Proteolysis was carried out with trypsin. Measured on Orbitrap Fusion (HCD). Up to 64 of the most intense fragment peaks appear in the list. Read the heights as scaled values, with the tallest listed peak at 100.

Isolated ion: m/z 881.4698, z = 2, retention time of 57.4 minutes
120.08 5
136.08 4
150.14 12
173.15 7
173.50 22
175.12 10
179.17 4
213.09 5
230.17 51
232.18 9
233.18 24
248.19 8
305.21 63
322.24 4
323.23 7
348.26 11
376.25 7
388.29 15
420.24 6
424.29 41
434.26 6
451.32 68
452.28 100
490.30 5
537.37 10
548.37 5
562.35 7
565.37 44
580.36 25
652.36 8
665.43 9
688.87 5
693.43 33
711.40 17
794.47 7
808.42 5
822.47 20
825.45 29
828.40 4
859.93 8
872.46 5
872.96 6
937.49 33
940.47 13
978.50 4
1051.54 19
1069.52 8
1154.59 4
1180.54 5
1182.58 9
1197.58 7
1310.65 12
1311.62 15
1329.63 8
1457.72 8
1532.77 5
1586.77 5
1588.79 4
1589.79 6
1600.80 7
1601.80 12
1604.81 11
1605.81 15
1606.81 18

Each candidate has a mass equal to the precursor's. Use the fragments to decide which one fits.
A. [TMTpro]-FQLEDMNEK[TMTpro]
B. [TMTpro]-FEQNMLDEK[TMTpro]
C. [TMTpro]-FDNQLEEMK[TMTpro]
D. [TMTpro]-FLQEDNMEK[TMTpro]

Candidate D. b and y ions matched to peaks: 12 for A, 6 for B, 6 for C and 16 for D.

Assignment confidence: 99%
Fragment matches: {"y1": 451.32, "y2": 580.36, "y3": 711.40, "y4": 825.45, "y5": 940.47, "y6": 1069.52, "y7": 1197.58, "y8": 1310.65, "b1": 452.28, "b2": 565.37, "b3": 693.43, "b4": 822.47, "b5": 937.49, "b6": 1051.54, "b7": 1182.58, "b8": 1311.62, "y2-H2O": 562.35, "y4-NH3": 808.42, "y7-NH3": 1180.54, "a1": 424.29, "a2": 537.37, "a3": 665.43, "a4": 794.47, "a7": 1154.59, "prec-H2O²⁺": 872.46, "prec-NH3²⁺": 872.96, "imm(F)": 120.08, "cleaved tag": 305.21}